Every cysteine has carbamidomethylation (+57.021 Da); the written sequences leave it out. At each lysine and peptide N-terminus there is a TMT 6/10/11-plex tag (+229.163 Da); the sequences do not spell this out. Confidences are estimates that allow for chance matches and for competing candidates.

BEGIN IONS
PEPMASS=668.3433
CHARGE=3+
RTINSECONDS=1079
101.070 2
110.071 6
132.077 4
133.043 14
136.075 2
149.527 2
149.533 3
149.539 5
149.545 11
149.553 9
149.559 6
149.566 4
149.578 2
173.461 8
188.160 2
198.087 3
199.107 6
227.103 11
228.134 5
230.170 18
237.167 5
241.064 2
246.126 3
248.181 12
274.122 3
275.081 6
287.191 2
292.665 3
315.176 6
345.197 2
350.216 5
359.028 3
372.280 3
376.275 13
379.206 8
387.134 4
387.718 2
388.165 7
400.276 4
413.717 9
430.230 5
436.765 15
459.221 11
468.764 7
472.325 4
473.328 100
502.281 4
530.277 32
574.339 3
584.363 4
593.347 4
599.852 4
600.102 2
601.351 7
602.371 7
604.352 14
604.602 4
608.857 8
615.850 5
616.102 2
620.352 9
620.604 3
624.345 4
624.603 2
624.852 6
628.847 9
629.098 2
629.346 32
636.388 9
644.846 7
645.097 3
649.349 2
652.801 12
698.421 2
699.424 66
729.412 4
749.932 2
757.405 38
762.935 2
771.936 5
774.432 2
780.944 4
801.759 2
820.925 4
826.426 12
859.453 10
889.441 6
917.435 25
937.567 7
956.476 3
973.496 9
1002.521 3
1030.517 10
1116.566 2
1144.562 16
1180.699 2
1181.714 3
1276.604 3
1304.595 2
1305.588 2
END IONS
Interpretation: DGQVQCLNCPEPK - 99%
PTMs: only the fixed ones
Formula: C78[13C]8H141N21[15N]2O27S2
Calculated monoisotopic mass: 2002.0018 Da
Matched intensity: 61%
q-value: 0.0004
Protein's organism: Homo sapiens
Marked peaks:
mz,ion
101.070,immonium Q
133.043,immonium C(cam)
199.107,internal PE-CO
227.103,internal PE
228.134,internal QV
230.170,tag ion
237.167,y2++
246.126,internal CL-CO
274.122,internal CL
275.081,internal NC
345.197,b1
350.216,y4++
376.275,y1
387.134,internal CPE
388.165,internal VQC
430.230,y5++
473.328,y2
502.281,a3
530.277,b3
584.363,y3-H2O
601.351,a4
602.371,y3
629.346,b4
699.424,y4
729.412,a5
757.405,b5
859.453,y5
889.441,a6
917.435,b6
956.476,y6-NH3
973.496,y6
1002.521,a7
1030.517,b7
1116.566,a8
1144.562,b8
1276.604,a9
1304.595,b9
1305.588,b9 isotope

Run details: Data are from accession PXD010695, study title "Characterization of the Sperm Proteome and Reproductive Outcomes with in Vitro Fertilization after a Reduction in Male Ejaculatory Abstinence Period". The material is from Homo sapiens. Sample conditions: material: sperm from semen; clinical group: normal. The protease here was trypsin. Fragment spectra were generated by HCD and measured on Orbitrap Fusion.